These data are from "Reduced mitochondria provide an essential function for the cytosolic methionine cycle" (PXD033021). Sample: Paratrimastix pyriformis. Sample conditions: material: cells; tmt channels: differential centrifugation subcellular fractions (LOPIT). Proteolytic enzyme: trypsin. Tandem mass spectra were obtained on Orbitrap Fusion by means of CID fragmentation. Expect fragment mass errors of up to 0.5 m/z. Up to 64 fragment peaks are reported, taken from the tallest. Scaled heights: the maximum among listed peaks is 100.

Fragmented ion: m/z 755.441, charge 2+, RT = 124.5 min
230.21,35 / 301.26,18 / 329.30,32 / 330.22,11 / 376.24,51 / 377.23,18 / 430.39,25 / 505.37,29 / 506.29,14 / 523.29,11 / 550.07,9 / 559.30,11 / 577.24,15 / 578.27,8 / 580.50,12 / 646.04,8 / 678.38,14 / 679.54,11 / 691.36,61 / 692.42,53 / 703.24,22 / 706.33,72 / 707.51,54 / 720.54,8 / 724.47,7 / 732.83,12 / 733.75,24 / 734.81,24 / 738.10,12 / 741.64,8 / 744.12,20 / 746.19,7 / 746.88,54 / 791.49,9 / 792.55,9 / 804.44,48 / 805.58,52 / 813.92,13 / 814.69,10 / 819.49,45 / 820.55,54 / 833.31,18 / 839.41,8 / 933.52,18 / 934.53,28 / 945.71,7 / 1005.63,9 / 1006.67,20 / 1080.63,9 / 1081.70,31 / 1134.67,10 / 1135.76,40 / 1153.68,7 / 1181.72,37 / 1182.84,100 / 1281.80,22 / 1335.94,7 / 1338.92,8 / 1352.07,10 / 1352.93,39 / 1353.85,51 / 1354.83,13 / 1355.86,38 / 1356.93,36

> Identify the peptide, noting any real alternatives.
(tmt)-VTFEIWEK(tmt), almost certain, 99%

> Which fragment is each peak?
y1: 376.24
y2: 505.37
y3: 691.36
y4: 804.44
y5: 933.52
y6: 1080.63
y7: 1181.72
b1: 329.30
b2: 430.39
b3: 577.24
b4: 706.33
b5: 819.49
b6: 1005.63
b7: 1134.67
b3-H2O: 559.30
a1: 301.26
a4: 678.38
a5: 791.49
y1 isotope: 377.23